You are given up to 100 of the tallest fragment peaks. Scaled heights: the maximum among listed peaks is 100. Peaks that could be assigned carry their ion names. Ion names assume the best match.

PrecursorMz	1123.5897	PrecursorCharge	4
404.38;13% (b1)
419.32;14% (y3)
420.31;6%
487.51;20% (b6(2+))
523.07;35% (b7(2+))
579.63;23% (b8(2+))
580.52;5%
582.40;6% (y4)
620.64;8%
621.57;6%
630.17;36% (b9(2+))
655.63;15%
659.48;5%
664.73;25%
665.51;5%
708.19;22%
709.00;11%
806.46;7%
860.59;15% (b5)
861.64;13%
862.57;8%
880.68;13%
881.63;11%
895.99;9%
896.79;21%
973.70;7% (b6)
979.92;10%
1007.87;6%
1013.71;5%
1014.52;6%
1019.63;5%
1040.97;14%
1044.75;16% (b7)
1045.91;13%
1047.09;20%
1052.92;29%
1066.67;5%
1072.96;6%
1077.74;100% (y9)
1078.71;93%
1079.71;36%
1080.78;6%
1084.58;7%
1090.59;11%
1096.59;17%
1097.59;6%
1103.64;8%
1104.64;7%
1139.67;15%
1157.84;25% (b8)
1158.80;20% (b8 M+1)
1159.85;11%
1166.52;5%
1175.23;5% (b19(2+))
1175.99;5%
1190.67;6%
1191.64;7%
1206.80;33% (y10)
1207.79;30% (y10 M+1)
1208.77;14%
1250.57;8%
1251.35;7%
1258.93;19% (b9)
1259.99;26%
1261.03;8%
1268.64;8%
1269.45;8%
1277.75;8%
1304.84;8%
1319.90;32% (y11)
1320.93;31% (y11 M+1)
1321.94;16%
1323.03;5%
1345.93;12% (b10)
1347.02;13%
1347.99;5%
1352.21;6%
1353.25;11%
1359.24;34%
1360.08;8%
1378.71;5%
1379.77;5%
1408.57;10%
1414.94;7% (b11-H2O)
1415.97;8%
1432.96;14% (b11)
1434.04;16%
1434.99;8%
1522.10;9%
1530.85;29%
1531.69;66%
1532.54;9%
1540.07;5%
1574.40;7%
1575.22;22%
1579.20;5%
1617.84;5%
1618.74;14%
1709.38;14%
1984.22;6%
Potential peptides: {"[TMTpro]-VPTEELALTSSPNFSQDDLGEPVLQTVLEPGDLLYFPR": "90%"}
Mods: a TMTpro tag on the N-terminus
Formula: C197[13C]7H317N45[15N]2O66
Calculated monoisotopic mass: 4490.3069 Da
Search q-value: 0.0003
From protein: Ribosomal oxygenase 1 (RIOX1, Q9H6W3)
Protein's organism: Homo sapiens
Precursor neutral mass: 4490.330 Da

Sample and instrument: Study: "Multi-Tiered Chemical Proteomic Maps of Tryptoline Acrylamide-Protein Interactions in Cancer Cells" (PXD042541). Sample organism: Homo sapiens. Experimental condition: strain: Ramos; material: cells. The digesting enzyme was trypsin. The data were collected using CID fragmentation. The fragment scans are low resolution (about ±0.5 m/z).